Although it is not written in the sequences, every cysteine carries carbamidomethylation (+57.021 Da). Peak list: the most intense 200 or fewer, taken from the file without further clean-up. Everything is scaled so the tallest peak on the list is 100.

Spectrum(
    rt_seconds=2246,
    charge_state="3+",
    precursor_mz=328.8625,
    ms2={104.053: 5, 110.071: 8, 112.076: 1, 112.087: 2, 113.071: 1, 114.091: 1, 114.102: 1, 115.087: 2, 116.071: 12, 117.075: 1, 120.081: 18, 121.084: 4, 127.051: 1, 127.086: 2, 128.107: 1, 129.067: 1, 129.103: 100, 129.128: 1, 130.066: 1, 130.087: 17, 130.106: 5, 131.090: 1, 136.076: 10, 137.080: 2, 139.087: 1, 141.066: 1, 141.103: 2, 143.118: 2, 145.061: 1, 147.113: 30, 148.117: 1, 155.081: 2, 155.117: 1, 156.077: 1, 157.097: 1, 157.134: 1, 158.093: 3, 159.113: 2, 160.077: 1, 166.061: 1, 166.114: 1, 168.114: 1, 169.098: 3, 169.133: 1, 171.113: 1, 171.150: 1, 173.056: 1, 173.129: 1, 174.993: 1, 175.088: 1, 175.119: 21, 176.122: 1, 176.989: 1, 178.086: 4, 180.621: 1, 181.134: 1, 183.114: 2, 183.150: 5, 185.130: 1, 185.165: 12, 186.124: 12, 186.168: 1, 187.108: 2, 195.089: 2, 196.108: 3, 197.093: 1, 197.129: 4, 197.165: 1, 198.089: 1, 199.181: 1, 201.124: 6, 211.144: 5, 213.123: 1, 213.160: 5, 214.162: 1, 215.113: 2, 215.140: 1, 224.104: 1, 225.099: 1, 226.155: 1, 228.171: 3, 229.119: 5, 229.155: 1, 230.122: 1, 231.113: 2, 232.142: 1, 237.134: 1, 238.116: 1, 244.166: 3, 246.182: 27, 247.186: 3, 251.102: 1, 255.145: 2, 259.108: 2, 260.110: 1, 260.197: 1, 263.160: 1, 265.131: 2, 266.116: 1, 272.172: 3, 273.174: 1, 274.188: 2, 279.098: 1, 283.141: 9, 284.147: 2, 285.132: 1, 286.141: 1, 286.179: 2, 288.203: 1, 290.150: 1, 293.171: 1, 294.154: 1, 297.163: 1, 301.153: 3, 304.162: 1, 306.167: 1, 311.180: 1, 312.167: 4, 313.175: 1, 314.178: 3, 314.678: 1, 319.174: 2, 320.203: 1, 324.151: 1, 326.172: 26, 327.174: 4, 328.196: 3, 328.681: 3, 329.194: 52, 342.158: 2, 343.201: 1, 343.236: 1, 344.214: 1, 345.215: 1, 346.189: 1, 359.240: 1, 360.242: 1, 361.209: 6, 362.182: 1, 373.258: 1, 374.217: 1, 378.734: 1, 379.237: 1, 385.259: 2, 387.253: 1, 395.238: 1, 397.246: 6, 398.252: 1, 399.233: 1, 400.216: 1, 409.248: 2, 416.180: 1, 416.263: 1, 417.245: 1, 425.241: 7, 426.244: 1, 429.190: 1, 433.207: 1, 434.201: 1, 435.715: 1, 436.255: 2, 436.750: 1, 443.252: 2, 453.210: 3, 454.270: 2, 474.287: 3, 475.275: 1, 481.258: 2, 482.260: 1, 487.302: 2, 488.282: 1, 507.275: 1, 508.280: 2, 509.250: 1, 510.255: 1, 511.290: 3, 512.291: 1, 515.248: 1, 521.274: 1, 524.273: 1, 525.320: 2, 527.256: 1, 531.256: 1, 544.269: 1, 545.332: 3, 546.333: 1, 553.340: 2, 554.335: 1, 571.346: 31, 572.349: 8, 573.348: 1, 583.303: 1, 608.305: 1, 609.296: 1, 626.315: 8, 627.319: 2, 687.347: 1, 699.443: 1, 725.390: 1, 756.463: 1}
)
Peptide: IN(deam)GKPLDVK
Probability: 99%
Lower-ranked matches: nothing close
PTMs: deamidation on N2
Cleavages seen: 7 of 8
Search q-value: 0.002
Measured neutral mass: 983.566 Da
Assignments: 147.113 is y1; 246.182 is y2; 361.209 is y3; 571.346 is y5; 286.179 is y5^2; 699.443 is y6; 756.463 is y7; 378.734 is y7^2; 229.119 is b2; 286.141 is b3; 511.290 is b5; 129.103 is y1-18; 130.087 is y1-17; 228.171 is y2-18; 229.155 is y2-17; 343.201 is y3-18; 553.340 is y5-18; 201.124 is a2; 301.153 is internal N(deam)GK; 326.172 is internal PLD; 425.241 is internal PLDV; 454.270 is internal KPLD; 131.090 is y1-17 M+1; 148.117 is y1 M+1; 230.122 is b2 M+1; 247.186 is y2 M+1; 327.174 is internal PLD M+1; 379.237 is y7^2 M+1; 426.244 is internal PLDV M+1; 512.291 is b5 M+1; 572.349 is y5 M+1; 573.348 is y5 M+2

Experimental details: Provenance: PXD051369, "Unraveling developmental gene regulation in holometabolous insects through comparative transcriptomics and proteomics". Source species: Bombyx mori. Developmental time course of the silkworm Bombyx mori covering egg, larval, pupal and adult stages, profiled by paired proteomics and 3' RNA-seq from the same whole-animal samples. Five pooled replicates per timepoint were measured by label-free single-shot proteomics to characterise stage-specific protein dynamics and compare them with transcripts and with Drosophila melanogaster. The sample: material: whole animal; time: pupa, day 3 post-pupation; stage: pupa. The sample was digested using trypsin. Mass spectrometer: Orbitrap Exploris 480. Fragmentation method: HCD.